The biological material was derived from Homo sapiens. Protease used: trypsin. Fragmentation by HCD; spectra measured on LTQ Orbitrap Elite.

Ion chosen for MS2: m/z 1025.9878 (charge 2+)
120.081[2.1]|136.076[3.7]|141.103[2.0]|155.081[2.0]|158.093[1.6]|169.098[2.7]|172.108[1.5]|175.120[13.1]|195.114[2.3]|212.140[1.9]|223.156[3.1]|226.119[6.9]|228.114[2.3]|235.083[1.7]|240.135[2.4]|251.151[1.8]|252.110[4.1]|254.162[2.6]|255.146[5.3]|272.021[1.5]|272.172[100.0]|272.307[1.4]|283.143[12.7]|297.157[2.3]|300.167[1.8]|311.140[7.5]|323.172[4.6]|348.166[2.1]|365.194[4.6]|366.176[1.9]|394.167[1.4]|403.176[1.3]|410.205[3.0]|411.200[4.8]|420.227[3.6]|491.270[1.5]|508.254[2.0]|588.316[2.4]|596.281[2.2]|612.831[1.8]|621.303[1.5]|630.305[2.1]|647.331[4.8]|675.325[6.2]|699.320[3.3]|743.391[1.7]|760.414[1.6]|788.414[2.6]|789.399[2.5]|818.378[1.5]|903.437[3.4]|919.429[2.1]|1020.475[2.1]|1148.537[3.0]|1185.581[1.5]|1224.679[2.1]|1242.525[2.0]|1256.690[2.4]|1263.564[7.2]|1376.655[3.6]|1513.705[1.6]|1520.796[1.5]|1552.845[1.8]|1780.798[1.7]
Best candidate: YFLNHIDQTTTW[Oxidation]QDPR (prob. 70%); or another sequence or form (prob. 30%)
Identified fragments: {"120.08": "immonium F", "136.08": "immonium Y", "158.09": "y1-NH3", "175.12": "y1", "223.16": "internal HI-CO", "251.15": "internal HI", "252.11": "internal NH", "254.16": "y2-H2O", "255.15": "y2-NH3", "272.17": "y2", "283.14": "a2", "311.14": "b2", "365.19": "internal LNH", "366.18": "internal HID", "647.33": "a5", "675.33": "b5", "699.32": "y5-H2O", "760.41": "a6", "788.41": "b6", "818.38": "y6", "903.44": "b7", "919.43": "y7", "1020.48": "y8", "1148.54": "y9", "1263.56": "y10", "1376.66": "y11", "1513.71": "y12"}